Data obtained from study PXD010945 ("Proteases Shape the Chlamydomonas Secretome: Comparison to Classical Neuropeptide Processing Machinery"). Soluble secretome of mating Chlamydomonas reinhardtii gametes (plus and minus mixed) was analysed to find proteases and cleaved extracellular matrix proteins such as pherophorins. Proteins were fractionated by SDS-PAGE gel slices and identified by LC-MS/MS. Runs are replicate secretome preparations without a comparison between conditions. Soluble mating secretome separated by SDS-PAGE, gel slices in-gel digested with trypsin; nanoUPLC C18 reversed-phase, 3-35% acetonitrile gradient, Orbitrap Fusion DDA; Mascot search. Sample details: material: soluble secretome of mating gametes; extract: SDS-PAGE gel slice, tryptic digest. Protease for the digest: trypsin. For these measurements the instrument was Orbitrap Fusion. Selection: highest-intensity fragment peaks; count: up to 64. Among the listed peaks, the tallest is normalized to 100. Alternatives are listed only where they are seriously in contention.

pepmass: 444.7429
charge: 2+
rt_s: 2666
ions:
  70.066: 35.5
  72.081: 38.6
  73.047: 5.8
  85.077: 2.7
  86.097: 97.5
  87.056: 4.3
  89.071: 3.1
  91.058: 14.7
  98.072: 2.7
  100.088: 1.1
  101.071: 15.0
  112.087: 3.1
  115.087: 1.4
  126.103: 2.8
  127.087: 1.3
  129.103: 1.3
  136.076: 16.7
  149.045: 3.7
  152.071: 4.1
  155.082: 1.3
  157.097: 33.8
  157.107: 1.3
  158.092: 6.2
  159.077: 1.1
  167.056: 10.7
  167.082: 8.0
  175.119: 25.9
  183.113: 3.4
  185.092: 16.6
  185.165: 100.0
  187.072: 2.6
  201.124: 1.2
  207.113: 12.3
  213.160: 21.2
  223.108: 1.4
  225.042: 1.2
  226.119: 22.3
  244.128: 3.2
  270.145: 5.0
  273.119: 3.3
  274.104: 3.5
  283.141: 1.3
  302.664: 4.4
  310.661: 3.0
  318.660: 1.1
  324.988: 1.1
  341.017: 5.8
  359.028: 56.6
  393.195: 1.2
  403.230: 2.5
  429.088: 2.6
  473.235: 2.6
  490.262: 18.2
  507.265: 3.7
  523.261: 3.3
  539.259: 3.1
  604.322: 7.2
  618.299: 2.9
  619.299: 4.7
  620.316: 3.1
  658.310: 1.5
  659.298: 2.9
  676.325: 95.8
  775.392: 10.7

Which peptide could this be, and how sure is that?
LVGESLDR (prob. 99%)

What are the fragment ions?
a2 at 185.165; immonium L/I at 86.097; y6 at 676.325; immonium V at 72.081; internal-VG at 157.097; y1 at 175.119; b2 at 213.160; y4 at 490.262; y7 at 775.392; y1-NH3 at 158.092; y5 at 619.299; internal-GES at 274.104; internal-SL-H2O at 183.113; y2-NH3 at 273.119; immonium R-NH3 at 112.087; y6-NH3 at 659.298; internal-GE at 187.072; y4-NH3 at 473.235; y3 at 403.230; y6-H2O at 658.310; internal-VG-CO at 129.103; y1-H2O at 157.107; internal-SL at 201.124; internal-GE-CO at 159.077

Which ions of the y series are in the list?
y1, y3, y4, y5, y6 and y7.

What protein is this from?
Homoserine kinase (CHLRE_02g082200v5, A0A2K3E0L4), residues 309 to 316 (not unique: other genes encoding it, 1).

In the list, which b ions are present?
b2.

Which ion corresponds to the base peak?
m/z 185.165 = a2; the first 2 residues (LV), charge 1+, minus CO.